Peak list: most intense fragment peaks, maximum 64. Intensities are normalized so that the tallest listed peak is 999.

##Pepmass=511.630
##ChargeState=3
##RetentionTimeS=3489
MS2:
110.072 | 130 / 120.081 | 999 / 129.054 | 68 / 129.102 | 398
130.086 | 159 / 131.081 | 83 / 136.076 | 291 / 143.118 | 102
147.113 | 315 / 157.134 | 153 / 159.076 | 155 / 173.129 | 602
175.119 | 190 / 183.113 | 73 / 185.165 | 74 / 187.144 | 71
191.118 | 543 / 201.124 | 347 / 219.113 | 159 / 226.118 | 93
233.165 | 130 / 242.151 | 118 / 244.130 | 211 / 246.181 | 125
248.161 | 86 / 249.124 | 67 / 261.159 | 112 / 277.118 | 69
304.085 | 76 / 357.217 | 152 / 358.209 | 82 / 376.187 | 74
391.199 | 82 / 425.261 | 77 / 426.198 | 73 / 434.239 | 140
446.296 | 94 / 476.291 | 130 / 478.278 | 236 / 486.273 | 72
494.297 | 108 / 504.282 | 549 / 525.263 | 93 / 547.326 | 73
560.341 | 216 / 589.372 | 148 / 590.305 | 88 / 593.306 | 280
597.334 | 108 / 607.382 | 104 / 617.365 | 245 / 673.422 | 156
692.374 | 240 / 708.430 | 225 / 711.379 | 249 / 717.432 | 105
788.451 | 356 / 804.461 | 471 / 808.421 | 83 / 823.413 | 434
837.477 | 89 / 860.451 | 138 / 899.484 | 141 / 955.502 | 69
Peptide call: KDFILQDLNTVVK (0.99)
Modifications: none; Formula: C70H117N17O21; Theoretical neutral mass: 1531.8610 Da; Bonds covered: 11 of 12; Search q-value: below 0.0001
Annotated peaks: 147.113 y1 | 246.181 y2 | 173.129 y3 2+ | 446.296 y4 | 560.341 y5 | 673.422 y6 | 788.451 y7 | 244.130 b2 | 391.199 b3 | 504.282 b4 | 617.365 b5 | 860.451 b7 | 129.102 y1-H2O | 130.086 y1-NH3 | 899.484 y8-NH3 | 226.118 b2-H2O | 486.273 b4-H2O | 589.372 a5 | 376.187 int DFI | 120.081 imm. F

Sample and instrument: The sample was taken from Maribacter sp. MAR_2009_72. Experimental condition: strain: MAR_2009_72 (DSM 29384); material: cells; medium: HaHa_100V with 0.3 g/L casamino acids; treatment: galactose; dose: 2 g/L; time: harvest at OD600 0.25. Digestion: trypsin. Instrument used: Q Exactive HF. Fragmentation used: HCD.